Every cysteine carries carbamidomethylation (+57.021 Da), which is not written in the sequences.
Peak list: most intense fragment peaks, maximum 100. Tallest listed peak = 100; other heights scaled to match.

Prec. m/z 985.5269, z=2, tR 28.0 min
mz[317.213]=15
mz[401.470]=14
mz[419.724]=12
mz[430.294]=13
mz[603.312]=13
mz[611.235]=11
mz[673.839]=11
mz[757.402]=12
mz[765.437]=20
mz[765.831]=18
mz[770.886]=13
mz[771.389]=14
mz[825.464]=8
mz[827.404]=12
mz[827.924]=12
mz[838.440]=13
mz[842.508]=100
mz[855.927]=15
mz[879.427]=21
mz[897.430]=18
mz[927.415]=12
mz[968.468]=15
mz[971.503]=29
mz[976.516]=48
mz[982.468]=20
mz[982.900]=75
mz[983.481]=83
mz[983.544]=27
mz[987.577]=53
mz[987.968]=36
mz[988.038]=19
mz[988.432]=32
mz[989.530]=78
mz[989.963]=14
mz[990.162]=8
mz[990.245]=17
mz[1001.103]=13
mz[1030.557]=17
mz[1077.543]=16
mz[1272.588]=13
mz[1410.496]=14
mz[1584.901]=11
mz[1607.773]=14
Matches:
* LREEVNAQHQTYALGIK	0.90
Modifications: none
Elemental formula: C86H140N26O27
Measured neutral mass: 1969.039 Da
Stretches of unproven order: L1-Q8, T11-A13, I16-K17
Ion assignments:
parent-18(2+) 976.516
y7 765.437
y9 1030.557
b9 1077.543
b15(2+) 855.927
y3 317.213
b13(2+) M+1 771.389
b10(2+) 603.312
b13(2+) 770.886
y4 430.294
b14(2+) 827.404

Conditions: Sample origin: Arabidopsis thaliana. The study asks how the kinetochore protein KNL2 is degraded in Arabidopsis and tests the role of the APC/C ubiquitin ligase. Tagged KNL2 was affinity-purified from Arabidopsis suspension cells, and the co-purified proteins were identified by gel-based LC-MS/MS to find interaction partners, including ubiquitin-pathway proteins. Sample conditions: extract: IgG bead affinity purification, in-gel tryptic digest. The protease used was trypsin. Recorded on maXis.